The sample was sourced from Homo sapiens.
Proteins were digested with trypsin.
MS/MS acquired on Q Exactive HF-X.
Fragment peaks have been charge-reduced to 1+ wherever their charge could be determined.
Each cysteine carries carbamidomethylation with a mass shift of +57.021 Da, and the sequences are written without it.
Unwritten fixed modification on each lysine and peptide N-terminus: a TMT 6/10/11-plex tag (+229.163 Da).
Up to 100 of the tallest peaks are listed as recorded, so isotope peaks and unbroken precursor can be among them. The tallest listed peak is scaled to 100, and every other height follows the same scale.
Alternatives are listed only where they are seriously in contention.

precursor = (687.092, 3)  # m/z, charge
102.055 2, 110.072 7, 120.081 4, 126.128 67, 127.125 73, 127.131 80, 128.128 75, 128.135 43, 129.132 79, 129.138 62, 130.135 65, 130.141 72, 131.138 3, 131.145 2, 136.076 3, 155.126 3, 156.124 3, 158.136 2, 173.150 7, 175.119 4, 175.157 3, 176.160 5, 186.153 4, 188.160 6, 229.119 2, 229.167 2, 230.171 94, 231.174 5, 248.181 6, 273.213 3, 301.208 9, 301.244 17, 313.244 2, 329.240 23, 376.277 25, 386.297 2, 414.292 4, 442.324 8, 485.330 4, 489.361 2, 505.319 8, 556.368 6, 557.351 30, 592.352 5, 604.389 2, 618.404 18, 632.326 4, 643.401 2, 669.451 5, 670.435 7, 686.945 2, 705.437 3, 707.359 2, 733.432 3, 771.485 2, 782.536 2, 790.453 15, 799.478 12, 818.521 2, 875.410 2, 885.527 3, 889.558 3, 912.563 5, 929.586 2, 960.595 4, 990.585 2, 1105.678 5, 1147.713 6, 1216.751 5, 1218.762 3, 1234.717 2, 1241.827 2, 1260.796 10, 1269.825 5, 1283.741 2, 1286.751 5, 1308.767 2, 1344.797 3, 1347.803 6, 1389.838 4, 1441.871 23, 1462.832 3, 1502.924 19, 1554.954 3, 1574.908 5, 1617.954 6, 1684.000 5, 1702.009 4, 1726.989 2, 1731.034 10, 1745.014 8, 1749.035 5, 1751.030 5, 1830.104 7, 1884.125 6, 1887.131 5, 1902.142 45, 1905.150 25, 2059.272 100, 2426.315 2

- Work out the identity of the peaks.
  y1 +K 376.28, y2 +E 505.32, y3 +I 618.40, y4 +D 733.43, y5 +G 790.45, y6 +K 1147.71, y7 +L 1260.80, y8 +E 1389.84, y9 +L 1502.92, y10 +D 1617.95, y11 +L 1731.03, b1 +V 329.24, b2 +L 442.32, b3 +D 557.35, b4 +L 670.44, b5 +E 799.48, b6 +L 912.56, b7 +K 1269.83, b9 +GD 1441.87, b10 +I 1554.95, b11 +E 1684.00, a1 301.24, a5 771.49, a7 1241.83, precursor 2059.27, int LKGD 643.40, imm. E 102.06, intact tag 230.17, tag reporter 126.13, tag reporter 127.13, tag reporter 127.13, tag reporter 128.13, tag reporter 128.14, tag reporter 129.13, tag reporter 129.14, tag reporter 130.14, tag reporter 130.14, tag reporter 131.14, tag reporter 131.15, intact tag iso1 231.17

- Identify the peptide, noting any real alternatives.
  * VLDLELKGDIEK, probability 99%

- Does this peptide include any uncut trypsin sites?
  1, namely after K7.

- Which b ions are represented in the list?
  b1, b2, b3, b4, b5, b6, b7, b9, b10 and b11.

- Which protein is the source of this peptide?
  Annexin A1 (ANXA1, P04083), residues 251 to 262.